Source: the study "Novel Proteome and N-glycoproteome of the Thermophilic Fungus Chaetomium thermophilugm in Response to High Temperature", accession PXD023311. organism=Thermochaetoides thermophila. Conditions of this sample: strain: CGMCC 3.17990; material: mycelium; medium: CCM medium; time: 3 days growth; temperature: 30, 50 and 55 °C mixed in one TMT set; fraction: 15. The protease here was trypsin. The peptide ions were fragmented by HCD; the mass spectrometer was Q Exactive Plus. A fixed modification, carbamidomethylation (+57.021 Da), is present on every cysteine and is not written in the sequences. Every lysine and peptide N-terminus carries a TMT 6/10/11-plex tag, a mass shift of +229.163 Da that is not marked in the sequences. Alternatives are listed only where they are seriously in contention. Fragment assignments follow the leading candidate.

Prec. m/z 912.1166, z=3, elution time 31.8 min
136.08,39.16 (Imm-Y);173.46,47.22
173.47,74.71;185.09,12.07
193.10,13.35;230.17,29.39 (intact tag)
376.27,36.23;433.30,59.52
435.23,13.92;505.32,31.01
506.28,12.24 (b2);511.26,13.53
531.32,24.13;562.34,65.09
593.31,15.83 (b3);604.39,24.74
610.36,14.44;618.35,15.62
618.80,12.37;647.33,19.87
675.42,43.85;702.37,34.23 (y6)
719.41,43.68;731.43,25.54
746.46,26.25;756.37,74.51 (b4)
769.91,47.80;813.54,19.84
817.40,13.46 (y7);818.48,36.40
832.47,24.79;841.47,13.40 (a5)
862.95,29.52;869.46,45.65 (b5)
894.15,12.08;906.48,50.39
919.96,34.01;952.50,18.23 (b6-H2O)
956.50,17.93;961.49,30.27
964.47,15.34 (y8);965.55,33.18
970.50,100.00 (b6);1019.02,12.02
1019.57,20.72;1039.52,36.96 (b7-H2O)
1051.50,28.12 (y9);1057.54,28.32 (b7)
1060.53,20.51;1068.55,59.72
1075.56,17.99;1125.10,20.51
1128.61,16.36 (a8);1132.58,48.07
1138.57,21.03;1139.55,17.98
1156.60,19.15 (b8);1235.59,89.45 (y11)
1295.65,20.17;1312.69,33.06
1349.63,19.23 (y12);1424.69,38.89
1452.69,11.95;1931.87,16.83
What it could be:
1. FESYLTSVQTNPSSFDGEELVR, 0.99
Modifications: only the fixed ones; Calculated mass: 2733.3336 Da; Error: -2.1 ppm; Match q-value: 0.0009; Protein: Hemerythrin-like domain-containing protein (CTHT_0055400, G0SC01); Position in protein: 151-172; Organism: Chaetomium thermophilum; Precursor neutral mass: 2733.328 Da; Stretches of unproven order: F1-E2, Q9-T10, P12-S13, G17-R22